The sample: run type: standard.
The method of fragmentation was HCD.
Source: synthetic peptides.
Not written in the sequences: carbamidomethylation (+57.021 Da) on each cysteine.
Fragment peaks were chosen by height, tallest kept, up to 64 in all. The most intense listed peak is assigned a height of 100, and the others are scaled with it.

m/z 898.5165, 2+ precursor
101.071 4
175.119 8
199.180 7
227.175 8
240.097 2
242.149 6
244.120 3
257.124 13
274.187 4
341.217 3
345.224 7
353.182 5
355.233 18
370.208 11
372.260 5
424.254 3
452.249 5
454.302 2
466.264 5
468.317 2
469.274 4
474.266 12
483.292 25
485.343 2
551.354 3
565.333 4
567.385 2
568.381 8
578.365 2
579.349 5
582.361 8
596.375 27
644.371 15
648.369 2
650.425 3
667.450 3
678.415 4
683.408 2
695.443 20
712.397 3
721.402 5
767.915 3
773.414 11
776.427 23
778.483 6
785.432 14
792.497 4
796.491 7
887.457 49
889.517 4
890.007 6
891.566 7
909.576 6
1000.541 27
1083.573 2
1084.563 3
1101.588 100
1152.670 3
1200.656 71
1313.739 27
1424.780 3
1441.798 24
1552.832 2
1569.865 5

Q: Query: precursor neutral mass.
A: It comes to 1795.018 Da, via (m/z − 1.00728) × 2.

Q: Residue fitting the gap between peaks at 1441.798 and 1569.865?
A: The gap is 128.067, which matches glutamine (Q), residue mass 128.059.

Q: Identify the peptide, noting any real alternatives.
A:
1. ILQQLVTLNEGIEAVR, confident

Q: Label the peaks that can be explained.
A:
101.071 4 immonium Q
175.119 8 y(1)
199.180 7 a(2)
227.175 8 b(2)
240.097 2 unknown
242.149 6 internal LQ
244.120 3 unknown
257.124 13 internal QQ
274.187 4 y(2)
341.217 3 internal QLV
345.224 7 y(3)
353.182 5 unknown
355.233 18 b(3)
370.208 11 internal LQQ
372.260 5 unknown
424.254 3 unknown
452.249 5 unknown
454.302 2 unknown
466.264 5 b(4)-17
468.317 2 unknown
469.274 4 internal QQLV
474.266 12 y(4)
483.292 25 b(4)
485.343 2 unknown
551.354 3 unknown
565.333 4 unknown
567.385 2 unknown
568.381 8 a(5)
578.365 2 b(5)-18
579.349 5 b(5)-17
582.361 8 unknown
596.375 27 b(5)
644.371 15 y(6)
648.369 2 y(12)-18(2+)
650.425 3 unknown
667.450 3 a(6)
678.415 4 b(6)-17
683.408 2 unknown
695.443 20 b(6)
712.397 3 y(13)-18(2+)
721.402 5 y(13)(2+)
767.915 3 unknown
773.414 11 y(7)
776.427 23 y(14)-18(2+)
778.483 6 b(7)-18
785.432 14 y(14)(2+)
792.497 4 unknown
796.491 7 b(7)
887.457 49 y(8)
889.517 4 prec-18(2+)
890.007 6 prec-17(2+)
891.566 7 b(8)-18
909.576 6 b(8)
1000.541 27 y(9)
1083.573 2 y(10)-18
1084.563 3 y(10)-17
1101.588 100 y(10)
1152.670 3 b(10)
1200.656 71 y(11)
1313.739 27 y(12)
1424.780 3 y(13)-17
1441.798 24 y(13)
1552.832 2 y(14)-17
1569.865 5 y(14)